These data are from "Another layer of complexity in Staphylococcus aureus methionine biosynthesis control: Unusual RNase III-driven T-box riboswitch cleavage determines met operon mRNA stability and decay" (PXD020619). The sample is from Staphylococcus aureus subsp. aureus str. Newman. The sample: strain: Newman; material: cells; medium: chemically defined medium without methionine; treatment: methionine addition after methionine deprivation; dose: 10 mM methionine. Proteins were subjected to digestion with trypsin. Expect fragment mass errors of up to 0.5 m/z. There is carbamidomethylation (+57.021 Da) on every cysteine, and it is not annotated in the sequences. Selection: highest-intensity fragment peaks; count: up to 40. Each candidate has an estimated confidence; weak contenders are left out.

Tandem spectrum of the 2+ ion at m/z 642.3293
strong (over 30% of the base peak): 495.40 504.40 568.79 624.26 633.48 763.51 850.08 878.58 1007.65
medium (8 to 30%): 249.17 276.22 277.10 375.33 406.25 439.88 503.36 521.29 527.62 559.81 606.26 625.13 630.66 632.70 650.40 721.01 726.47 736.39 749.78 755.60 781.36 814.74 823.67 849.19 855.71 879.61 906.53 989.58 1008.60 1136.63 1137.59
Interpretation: FEEDLFKVEK, 99%
Molecular formula: C60H90N12O19 | Theoretical neutral mass: 1282.6445 Da | Matched intensity: 55% | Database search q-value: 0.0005 | Source protein: Serine--tRNA ligase (serS, A6QD48) | Residues: 214-223 | Protein's organism: Staphylococcus aureus | Order not shown by the fragments: none
Marked peaks:
* 1007.65 = y8
* 878.58 = y7
* 633.48 = p-H2O 2+
* 504.40 = y8 2+
* 763.51 = y6
* 568.79 = y9 2+
* 249.17 = a2
* 1137.59 = b9
* 277.10 = b2
* 503.36 = y4
* 521.29 = b4
* 650.40 = y5
* 375.33 = y3
* 781.36 = b6
* 989.58 = y8-H2O
* 439.88 = y7 2+
* 406.25 = b3
* 879.61 = y7 iso1
* 276.22 = y2
* 1136.63 = y9